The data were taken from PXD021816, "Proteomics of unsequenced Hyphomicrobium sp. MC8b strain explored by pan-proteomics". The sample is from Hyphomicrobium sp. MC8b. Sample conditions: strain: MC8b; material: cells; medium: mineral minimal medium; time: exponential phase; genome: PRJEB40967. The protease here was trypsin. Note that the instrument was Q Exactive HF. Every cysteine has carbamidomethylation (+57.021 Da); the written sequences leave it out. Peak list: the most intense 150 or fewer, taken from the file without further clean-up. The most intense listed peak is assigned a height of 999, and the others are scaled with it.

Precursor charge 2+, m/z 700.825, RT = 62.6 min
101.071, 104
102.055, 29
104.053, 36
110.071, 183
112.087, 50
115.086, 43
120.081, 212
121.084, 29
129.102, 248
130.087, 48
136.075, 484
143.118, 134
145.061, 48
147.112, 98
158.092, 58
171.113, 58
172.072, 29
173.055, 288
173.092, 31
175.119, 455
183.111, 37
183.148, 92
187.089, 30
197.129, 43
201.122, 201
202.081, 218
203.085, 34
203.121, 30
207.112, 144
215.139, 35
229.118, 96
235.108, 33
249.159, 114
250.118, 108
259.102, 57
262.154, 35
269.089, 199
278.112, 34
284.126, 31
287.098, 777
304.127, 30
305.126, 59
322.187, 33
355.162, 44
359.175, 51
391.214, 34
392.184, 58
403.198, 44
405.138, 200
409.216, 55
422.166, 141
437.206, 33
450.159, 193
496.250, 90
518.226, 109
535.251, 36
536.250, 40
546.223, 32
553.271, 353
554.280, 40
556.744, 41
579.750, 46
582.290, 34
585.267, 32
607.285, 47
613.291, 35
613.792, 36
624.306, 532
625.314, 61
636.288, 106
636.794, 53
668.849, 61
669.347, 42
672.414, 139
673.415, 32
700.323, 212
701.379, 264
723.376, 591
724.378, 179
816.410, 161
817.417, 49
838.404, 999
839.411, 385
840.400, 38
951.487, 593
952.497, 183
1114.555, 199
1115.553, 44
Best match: DGNYIDVAGSSFR, probability 99%
Elemental formula: C60H89N17O22
Intensity explained: 70%
Observed mass: 1399.635 Da
Annotated peaks: 112.087 imm. R-NH3, 120.081 imm. F, 121.084 imm. F 13C, 136.075 imm. Y, 143.118 VA-CO internal, 145.061 a2, 158.092 y1-NH3, 171.113 VA internal, 172.072 GN internal, 173.055 b2, 175.119 y1, 201.122 ID-CO internal, 207.112 SF-CO internal, 229.118 ID internal, 235.108 SF internal, 250.118 NY-CO internal, 259.102 a3, 269.089 b3-H2O, 278.112 NY internal, 287.098 b3, 322.187 y2, 409.216 y3, 422.166 a4, 450.159 b4, 496.250 y4, 536.250 y5-NH3, 546.223 b5-NH3, 553.271 y5, 554.280 y5 13C, 607.285 y6-NH3, 624.306 y6, 625.314 y6 13C, 723.376 y7, 724.378 y7 13C, 838.404 y8, 839.411 y8 13C, 951.487 y9, 952.497 y9 13C, 1114.555 y10, 1115.553 y10 13C